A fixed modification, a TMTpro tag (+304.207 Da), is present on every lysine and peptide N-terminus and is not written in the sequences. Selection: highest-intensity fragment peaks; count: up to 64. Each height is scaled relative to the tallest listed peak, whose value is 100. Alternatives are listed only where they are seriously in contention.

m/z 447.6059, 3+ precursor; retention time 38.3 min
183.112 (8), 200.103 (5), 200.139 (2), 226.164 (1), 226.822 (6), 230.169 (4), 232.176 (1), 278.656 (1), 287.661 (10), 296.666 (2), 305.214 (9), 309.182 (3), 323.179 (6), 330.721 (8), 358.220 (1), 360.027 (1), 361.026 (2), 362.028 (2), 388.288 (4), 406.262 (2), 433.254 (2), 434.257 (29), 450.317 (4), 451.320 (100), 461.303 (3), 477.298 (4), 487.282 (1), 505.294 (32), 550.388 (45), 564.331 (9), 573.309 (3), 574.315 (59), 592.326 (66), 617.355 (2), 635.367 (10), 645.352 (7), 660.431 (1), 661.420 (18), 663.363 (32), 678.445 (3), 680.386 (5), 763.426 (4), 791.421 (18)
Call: EASAQVK
Chance of being right: 99%
PTMs: only the fixed ones; Formula: C46[13C]14H103N11[15N]4O18; Calculated mass: 1339.7957 Da; Intensity explained: 85%; Cleavages seen: 6 of 6; Protein match: PilC bacterial type II secretion system protein (pilC, Q6MMW2); Species: Bdellovibrio bacteriovorus; Residues whose order the peaks leave open: none
Ions assigned:
451.320 → y1
592.326 → b3
574.315 → b3-H2O
550.388 → y2
663.363 → b4
505.294 → b2
434.257 → b1
791.421 → b5
661.420 → y3-NH3
635.367 → a4
564.331 → a3
305.214 → cleaved tag
645.352 → b4-H2O
200.103 → int AQ
763.426 → a5
477.298 → a2
678.445 → y3
406.262 → a1
487.282 → b2-H2O
226.164 → y1 2+

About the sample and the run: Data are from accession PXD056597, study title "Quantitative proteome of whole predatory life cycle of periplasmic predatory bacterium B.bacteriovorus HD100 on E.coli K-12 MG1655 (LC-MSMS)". The sample under study is from Bdellovibrio bacteriovorus HD100. Conditions of this sample: strain: HD100 and K-12 MG1655; material: cell pellet; genotype: wild type; medium: Ca/HEPES buffer. The enzyme used for digestion was trypsin. Data acquired on Orbitrap Fusion Lumos.